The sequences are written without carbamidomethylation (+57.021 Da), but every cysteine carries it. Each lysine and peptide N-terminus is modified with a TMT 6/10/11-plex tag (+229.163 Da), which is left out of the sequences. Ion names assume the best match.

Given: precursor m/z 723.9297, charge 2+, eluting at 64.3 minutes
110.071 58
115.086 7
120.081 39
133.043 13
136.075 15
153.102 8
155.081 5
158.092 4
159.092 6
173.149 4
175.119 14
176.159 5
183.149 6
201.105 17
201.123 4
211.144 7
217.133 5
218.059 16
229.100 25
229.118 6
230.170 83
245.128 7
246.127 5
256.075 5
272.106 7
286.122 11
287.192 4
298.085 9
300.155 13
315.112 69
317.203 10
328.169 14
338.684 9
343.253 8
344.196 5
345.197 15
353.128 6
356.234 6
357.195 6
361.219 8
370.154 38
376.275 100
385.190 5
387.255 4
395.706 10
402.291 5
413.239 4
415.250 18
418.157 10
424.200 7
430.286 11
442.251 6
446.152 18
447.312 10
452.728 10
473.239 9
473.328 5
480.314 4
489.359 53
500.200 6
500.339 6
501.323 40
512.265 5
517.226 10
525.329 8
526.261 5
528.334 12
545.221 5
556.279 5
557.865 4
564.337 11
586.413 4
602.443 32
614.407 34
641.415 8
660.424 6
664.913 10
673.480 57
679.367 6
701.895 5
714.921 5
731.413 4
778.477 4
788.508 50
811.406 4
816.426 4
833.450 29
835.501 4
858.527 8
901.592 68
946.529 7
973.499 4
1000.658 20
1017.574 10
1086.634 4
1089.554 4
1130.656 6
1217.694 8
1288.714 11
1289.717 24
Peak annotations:
  230.170 tag ion
  501.323 b3
  120.081 imm(F)
  614.407 b4
  833.450 y7
  175.119 y1
  430.286 b2
  1017.574 y9
  317.203 b1
  473.239 y4-NH3
  858.527 b6
  361.219 y3
  946.529 y8
  1130.656 y10
  714.921 prec-H2O^2+
  473.328 a3
  402.291 a2
  344.196 y3-NH3
  1086.634 b8
  586.413 a4
  816.426 y7-NH3
  158.092 y1-NH3
Candidates:
  SLAIPFVEVSR: 0.99
Mods: only the fixed ones
Organism: Mus musculus
Order not fixed by the main ion series: P5-F6, V7-E8, V9-S10

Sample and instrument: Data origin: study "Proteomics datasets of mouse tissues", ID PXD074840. The sample derives from Mus musculus. Sample details: strain: C57BL/6N; sex: male and female mixed in TMT set. The peptides come from proteins digested with trypsin. MS instrument: Orbitrap Exploris 240 | fragmentation: HCD.